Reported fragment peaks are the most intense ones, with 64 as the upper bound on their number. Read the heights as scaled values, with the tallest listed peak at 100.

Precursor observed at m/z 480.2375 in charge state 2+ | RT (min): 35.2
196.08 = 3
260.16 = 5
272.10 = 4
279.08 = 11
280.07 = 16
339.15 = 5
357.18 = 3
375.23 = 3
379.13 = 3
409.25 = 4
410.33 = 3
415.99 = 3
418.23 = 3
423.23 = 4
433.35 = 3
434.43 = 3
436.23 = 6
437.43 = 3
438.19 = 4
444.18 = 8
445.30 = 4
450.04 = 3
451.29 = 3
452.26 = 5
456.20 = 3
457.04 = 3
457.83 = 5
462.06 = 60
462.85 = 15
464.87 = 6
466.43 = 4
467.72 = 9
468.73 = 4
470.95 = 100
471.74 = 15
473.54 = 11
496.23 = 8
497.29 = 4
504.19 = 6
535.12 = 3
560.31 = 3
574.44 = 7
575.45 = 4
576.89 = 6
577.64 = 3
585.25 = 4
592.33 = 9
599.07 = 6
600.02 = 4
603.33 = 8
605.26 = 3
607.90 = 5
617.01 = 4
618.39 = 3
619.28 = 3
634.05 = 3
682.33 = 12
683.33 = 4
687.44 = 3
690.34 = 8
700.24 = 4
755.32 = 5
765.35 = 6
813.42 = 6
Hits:
- (fo)-GPSSVEDIK: fair
- GPS(fo)SVEDIK: speculative
Protein: Nucleophosmin (NPM1, P06748) | Residues: 240-248 | Measured neutral mass: 958.460 Da
Assignments (first sequence): {"parent-H2O²⁺": 470.95, "b7-H2O": 682.33, "y6": 690.34, "y5": 603.33, "y4": 504.19, "b8": 813.42, "b4-H2O": 339.15, "y2": 260.16, "b7-H2O isotope": 683.33, "b7": 700.24, "b5-H2O": 438.19, "y3": 375.23, "b5": 456.20}

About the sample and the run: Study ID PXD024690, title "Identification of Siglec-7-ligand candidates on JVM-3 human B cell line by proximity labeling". Derived from Homo sapiens. Siglec-7-Fc/anti-FLAG-HRP proximity biotin-tyramide labeling of JVM-3 cells; streptavidin pull-down, short SDS-PAGE, in-gel trypsin digestion; LC-MS/MS on Orbitrap Elite. Sample details: strain: JVM-3; material: cells; treatment: Siglec-7-Fc bait; extract: streptavidin pull-down of proximity-biotinylated proteins. Peptides were produced with trypsin as the protease. Mass spectrometer: LTQ Orbitrap Elite. Fragmentation method: CID. MS2 resolution: low (0.5 m/z tolerance).